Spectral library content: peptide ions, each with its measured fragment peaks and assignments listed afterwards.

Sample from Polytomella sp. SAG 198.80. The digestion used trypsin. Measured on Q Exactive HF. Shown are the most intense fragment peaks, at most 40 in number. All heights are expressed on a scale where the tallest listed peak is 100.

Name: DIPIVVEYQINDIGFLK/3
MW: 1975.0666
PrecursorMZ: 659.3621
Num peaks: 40
120.081 23 F immonium
129.102 5 y1-H2O+
136.075 14 Y immonium
147.113 6 y1+
175.120 6
183.149 10 internal IP-CO
199.144 5 internal VV
201.123 23 a2+
211.144 13 internal IP
213.159 6 internal IV
217.118 15
229.119 7 b2+
260.197 6 y2+
292.128 4 internal YQ
300.158 4
310.214 23 internal PIV
318.178 6 internal IGF
327.201 5
328.188 8 internal VVE
343.159 5 internal IND
355.196 6
373.209 28
407.268 7 y3+
409.280 12 internal PIVV
414.671 7
439.251 7 b4+
464.287 23 y4+
474.234 10
538.322 44 b5+
577.365 17 y5+
641.362 33
646.317 19
692.397 16 y6+
701.384 16 internal PIVVEY
718.406 17
806.442 100 y7+
830.452 20
919.523 83 y8+
923.510 65
1108.585 32
Confidence: 99%

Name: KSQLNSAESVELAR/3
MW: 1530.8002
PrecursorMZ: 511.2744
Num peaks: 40
110.071 6
129.102 14
136.076 7
147.113 6
175.119 16 y1+
215.139 6
227.175 6
338.184 7
340.672 6
359.240 19 y3+
366.179 7
373.170 11
430.236 6
439.229 17
468.241 6
470.280 6
486.255 18
488.282 90 y4+
521.238 15
540.277 16
554.298 7 b5-NH3+
561.273 6
571.325 7 b5+
579.289 15
587.347 25 y5+
597.297 84
607.284 11
616.314 14
622.295 14
625.757 11
641.329 18 b6-NH3+
658.355 16 b6+
674.384 100 y6+
680.319 12
689.384 18
729.387 18 b7+
737.354 42
785.412 44 y7-H2O+
803.426 89 y7+
859.440 16
Confidence: 99%

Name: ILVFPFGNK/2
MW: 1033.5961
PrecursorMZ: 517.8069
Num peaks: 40
110.071 7
120.081 33 F immonium
129.102 19 y1-H2O+
130.086 7 y1-NH3+
136.076 12
147.113 10 y1+
157.134 7
159.092 5
167.056 5
173.128 13
175.119 15
183.149 5
191.118 5
199.180 22 a2+
201.123 6
217.134 6
227.175 14 b2+
229.118 6
244.165 9
245.129 7
261.158 7 y2+
288.203 12
294.184 6
299.062 35
300.156 7
303.912 9
318.176 7 y3+
344.978 11
359.026 11
373.136 7
416.191 9 internal PFGN
436.163 20
456.290 8
465.246 11 y4+
562.297 87 y5+
675.358 100
709.372 28 y6+
808.436 39 y7+
1020.762 34
1025.786 35
Confidence: 99%

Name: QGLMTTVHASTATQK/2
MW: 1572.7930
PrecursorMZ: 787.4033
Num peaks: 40
129.102 8 y1-H2O+
282.144 8 b3-NH3+
299.172 18 b3+
331.198 10
337.186 10
376.220 10 y3+
446.220 8
496.223 7
514.231 8 b5-NH3+
548.301 8 y5+
551.257 6
569.266 7
572.800 7 y11++
579.254 11
596.274 8
616.332 7
635.339 28 y6+
641.308 7 b13-H2O++
695.349 7
706.374 49 y7+
713.358 14 b7-H2O+
715.373 8
751.367 7
769.381 27
778.396 43 prec-H2O++
825.412 19 y8-H2O+
843.430 99 y8+
851.400 20 b8-NH3+
922.445 17 b9-NH3+
942.492 40 y9+
998.505 9
1009.463 17 b10-NH3+
1043.546 65 y10+
1112.564 11
1127.567 28 b11+
1144.591 100 y11+
1197.529 23
1244.655 19
1264.593 19
1275.630 80 y12+
Confidence: 99%

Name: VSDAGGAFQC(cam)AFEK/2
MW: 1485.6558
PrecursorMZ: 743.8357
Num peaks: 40
258.145 4 y2-H2O+
282.181 4
284.124 9 b3-H2O+
302.135 11 b3+
330.144 9 internal AFE-H2O
348.155 9 internal AFE
405.211 8 y3-H2O+
423.222 10 y3+
494.264 10 y4+
507.206 7
588.344 5
621.279 10
637.262 4 y5-NH3+
654.291 42 y5+
725.320 6
747.394 4
765.321 15 y6-NH3+
768.350 42
782.346 27 y6+
800.422 27
813.350 6
839.391 100
866.430 9
905.484 7
926.474 10
929.417 69 y7+
938.454 60
960.456 15
1000.451 16 y8+
1057.481 40 y9+
1064.501 13
1073.538 26
1101.519 67
1114.493 100 y10+
1185.543 41 y11+
1188.550 77
1198.534 12
1285.603 81
1300.563 25 y12+
1387.572 17 y13+
Confidence: 99%